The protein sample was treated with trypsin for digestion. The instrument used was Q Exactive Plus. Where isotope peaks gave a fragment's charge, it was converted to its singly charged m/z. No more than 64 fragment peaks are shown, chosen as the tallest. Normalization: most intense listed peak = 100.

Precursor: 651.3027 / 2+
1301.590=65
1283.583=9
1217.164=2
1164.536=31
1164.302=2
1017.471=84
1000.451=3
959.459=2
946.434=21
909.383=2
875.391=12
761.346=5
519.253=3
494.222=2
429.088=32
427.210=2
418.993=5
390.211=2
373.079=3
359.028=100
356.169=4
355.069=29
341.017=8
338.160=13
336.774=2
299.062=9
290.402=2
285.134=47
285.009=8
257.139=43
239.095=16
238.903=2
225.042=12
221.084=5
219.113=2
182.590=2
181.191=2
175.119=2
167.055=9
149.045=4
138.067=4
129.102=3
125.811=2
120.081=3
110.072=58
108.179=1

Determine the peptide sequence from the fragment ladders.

The neutral mass of the precursor (m/z 651.3027, 2+) is 1300.591 Da.

y series, C-terminal residue first, counted from water plus a proton (19.018):
y1 175.119: +156.101 = R
y3 390.211: +215.092 = possibly N + T, or Q + S (order not shown)
y4 519.253: +129.042 = E
y6 761.346: +242.093 = possibly N + Q (order not shown)
y7 875.391: +114.045 = N
y8 946.434: +71.043 = A
y9 1017.471: +71.037 = A
y10 1164.536: +147.065 = F
Delta (MH+ - last y): 137.06 = H

Series: b; read from: N-terminus; start: a proton (1.007):
b2 285.134: +284.127 = possibly F + H (order not shown)
b3 356.169: +71.035 = A
b4 427.210: +71.041 = A

These singly charged ions give only part of the sequence: HFAAN{242.093}E{215.092}R.

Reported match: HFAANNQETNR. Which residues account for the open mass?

- NQ: calculated 242.102, observed 242.093
- TN: calculated 215.091, observed 215.092
Total: 1300.591 Da calculated, 1300.591 Da from the precursor.

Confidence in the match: high
Fragment ions:
110.072 → imm(H)
120.081 → imm(F)
175.119 → y1+
219.113 → internal-FA
257.139 → a2+
285.134 → b2+
338.160 → b3-H2O+
356.169 → b3+
390.211 → y3+
427.210 → b4+
519.253 → y4+
761.346 → y6+
875.391 → y7+
946.434 → y8+
1000.451 → y9-NH3+
1017.471 → y9+
1164.536 → y10+
1301.590 → precursor+